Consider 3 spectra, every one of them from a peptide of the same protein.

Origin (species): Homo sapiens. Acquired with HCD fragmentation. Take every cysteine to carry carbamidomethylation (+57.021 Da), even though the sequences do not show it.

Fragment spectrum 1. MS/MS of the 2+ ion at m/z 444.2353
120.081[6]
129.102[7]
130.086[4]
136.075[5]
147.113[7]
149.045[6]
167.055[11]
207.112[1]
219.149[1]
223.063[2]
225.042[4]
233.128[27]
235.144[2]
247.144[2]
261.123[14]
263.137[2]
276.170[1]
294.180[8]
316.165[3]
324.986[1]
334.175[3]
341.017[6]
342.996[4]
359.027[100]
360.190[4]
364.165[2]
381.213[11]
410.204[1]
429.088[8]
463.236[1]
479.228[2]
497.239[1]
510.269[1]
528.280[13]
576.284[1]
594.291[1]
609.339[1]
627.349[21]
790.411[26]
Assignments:
| m/z | ion |
|---|---|
| 147.113 | y(1) +K |
| 294.180 | y(2) +F |
| 381.213 | y(3) +S |
| 528.280 | y(4) +F |
| 627.349 | y(5) +V |
| 790.411 | y(6) +Y |
| 261.123 | b(2) +PY |
| 360.190 | b(3) +V |
| 594.291 | b(5) +FS |
| 129.102 | y(1)-H2O |
| 130.086 | y(1)-NH3 |
| 276.170 | y(2)-H2O |
| 510.269 | y(4)-H2O |
| 609.339 | y(5)-H2O |
| 576.284 | b(5)-H2O |
| 233.128 | a(2) |
| 219.149 | int. VF-CO |
| 235.144 | int. YV-CO |
| 247.144 | int. VF |
| 263.137 | int. YV |
| 316.165 | int. VFS-H2O |
| 334.175 | int. VFS |
| 410.204 | int. YVF |
| 497.239 | int. YVFS |
| 120.081 | imm(F) |
| 136.075 | imm(Y) |
Leading candidate: PYVFSFK (0.99)

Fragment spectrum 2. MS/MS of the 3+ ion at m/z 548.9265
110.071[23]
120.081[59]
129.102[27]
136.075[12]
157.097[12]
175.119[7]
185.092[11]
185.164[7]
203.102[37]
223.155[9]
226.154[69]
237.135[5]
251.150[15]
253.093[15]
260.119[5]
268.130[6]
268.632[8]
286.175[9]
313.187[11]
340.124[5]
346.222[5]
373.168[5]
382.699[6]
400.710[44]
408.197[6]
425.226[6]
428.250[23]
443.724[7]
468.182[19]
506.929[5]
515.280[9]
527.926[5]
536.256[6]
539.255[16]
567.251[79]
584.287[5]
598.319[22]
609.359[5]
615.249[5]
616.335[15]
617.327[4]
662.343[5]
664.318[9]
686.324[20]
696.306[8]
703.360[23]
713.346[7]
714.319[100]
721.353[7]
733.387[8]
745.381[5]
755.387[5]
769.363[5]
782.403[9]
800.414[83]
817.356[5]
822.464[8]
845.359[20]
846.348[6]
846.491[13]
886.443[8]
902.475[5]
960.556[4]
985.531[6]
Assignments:
| m/z | ion |
|---|---|
| 203.102 | y(2) +PS |
| 428.250 | y(4) +PK |
| 515.280 | y(5) +S |
| 703.360 | y(7) +ST |
| 800.414 | y(8) +P |
| 400.710 | y(8)²⁺ |
| 253.093 | b(2) +HD |
| 340.124 | b(3) +S |
| 468.182 | b(5) +AG |
| 567.251 | b(6) +V |
| 714.319 | b(7) +F |
| 845.359 | b(8) +M |
| 185.092 | y(2)-H2O |
| 313.187 | y(3)-H2O |
| 157.097 | y(3)-H2O²⁺ |
| 598.319 | y(6)-H2O |
| 782.403 | y(8)-H2O |
| 696.306 | b(7)-H2O |
| 539.255 | a(6) |
| 686.324 | a(7) |
| 226.154 | int. PK |
| 373.168 | int. PSTS |
| 110.071 | imm(H) |
| 120.081 | imm(F) |
Leading candidate: HDSAGVFMPSTSPKPS (0.99)

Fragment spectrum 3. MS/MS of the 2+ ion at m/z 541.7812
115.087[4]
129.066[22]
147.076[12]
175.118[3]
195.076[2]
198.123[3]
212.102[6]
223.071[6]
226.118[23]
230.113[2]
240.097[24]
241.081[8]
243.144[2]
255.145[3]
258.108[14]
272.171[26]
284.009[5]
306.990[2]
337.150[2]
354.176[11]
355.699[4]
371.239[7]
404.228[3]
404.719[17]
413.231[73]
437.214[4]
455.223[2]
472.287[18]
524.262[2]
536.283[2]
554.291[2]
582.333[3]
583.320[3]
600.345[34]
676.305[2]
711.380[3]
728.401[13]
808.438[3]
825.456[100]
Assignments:
| m/z | ion |
|---|---|
| 175.118 | y(1) +R |
| 272.171 | y(2) +P |
| 371.239 | y(3) +V |
| 472.287 | y(4) +T |
| 600.345 | y(5) +Q |
| 728.401 | y(6) +Q |
| 825.456 | y(7) +P |
| 413.231 | y(7)²⁺ |
| 258.108 | b(2) +EQ |
| 255.145 | y(2)-NH3 |
| 582.333 | y(5)-H2O |
| 583.320 | y(5)-NH3 |
| 711.380 | y(6)-NH3 |
| 355.699 | y(6)-H2O²⁺ |
| 404.228 | y(7)-H2O²⁺ |
| 404.719 | y(7)-NH3²⁺ |
| 240.097 | b(2)-H2O |
| 241.081 | b(2)-NH3 |
| 337.150 | b(3)-H2O |
| 230.113 | a(2) |
| 198.123 | int. QP-CO |
| 226.118 | int. QP |
| 354.176 | int. QPQ |
| 455.223 | int. PQQT |
| 554.291 | int. PQQTV |
Leading candidate: EQPQQTVPR (0.99)

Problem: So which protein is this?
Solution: Odontogenic ameloblast-associated protein (ODAM, A1E959).

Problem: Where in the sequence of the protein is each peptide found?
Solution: PYVFSFK (128-134), EQPQQTVPR (155-163), HDSAGVFMPSTSPKPS (234-249).

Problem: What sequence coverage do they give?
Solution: The peptides include 32 of the 279 residues of the protein (11%).